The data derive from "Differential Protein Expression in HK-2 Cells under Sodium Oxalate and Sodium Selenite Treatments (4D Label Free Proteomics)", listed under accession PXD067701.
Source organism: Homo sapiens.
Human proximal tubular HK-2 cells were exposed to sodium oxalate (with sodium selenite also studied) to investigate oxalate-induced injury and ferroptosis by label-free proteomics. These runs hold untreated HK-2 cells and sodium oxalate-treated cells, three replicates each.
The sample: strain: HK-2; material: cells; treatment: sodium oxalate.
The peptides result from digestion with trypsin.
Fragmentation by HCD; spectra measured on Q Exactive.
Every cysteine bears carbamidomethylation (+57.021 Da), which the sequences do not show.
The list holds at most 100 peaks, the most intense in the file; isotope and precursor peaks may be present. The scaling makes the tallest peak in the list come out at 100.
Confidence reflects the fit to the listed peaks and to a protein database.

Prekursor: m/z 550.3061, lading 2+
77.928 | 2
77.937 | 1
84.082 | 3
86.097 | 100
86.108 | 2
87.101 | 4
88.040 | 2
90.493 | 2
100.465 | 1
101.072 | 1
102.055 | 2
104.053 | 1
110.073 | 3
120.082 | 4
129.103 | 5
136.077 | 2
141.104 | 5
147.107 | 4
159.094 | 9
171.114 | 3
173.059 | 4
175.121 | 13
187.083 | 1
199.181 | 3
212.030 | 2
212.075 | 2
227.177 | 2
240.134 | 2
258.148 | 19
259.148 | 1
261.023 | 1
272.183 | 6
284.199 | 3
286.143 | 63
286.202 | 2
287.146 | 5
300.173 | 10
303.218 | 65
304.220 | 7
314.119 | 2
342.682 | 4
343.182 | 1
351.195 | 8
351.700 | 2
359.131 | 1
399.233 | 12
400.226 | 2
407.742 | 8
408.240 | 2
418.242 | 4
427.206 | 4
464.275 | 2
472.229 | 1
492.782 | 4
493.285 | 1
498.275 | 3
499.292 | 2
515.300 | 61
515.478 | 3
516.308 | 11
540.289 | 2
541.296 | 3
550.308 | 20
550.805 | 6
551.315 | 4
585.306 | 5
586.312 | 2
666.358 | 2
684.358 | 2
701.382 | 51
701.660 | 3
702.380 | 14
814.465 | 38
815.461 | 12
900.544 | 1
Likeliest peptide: DGILWPDKR
Certainty: 99%
Other candidates: nothing close
Modifications: none
Molecular formula: C50H78N14O14
Calculated mass: 1098.5822 Da
Share of listed intensity explained: 82%
Bonds covered: 8 of 8
Source protein: Procollagen-lysine,2-oxoglutarate 5-dioxygenase 2 (PLOD2, O00469)
Protein positions: 141-149
Protein's organism: Homo sapiens
Observed mass: 1098.598 Da
Termini: one end was not made by the enzyme
Explained peaks:
* 175.121 = y1
* 303.218 = y2
* 418.242 = y3
* 515.300 = y4
* 258.148 = y4 2+
* 701.382 = y5
* 351.195 = y5 2+
* 814.465 = y6
* 407.742 = y6 2+
* 464.275 = y7 2+
* 492.782 = y8 2+
* 173.059 = b2
* 286.143 = b3
* 399.233 = b4
* 585.306 = b5
* 400.226 = y3-H2O
* 498.275 = y4-NH3
* 684.358 = y5-NH3
* 342.682 = y5-NH3 2+
* 88.040 = a1
* 541.296 = p-H2O 2+
* 171.114 = int. GI
* 199.181 = int. IL-CO
* 227.177 = int. IL
* 284.199 = int. GIL
* 300.173 = int. LW
* 84.082 = imm K-NH3
* 86.097 = imm L/I
* 159.094 = imm W
* 87.101 = imm L/I isotope
* 287.146 = b3 isotope
* 304.220 = y2 isotope
* 343.182 = y5-NH3 2+ isotope
* 351.700 = y5 2+ isotope
* 493.285 = y8 2+ isotope
* 516.308 = y4 isotope
* 586.312 = b5 isotope
* 702.380 = y5 isotope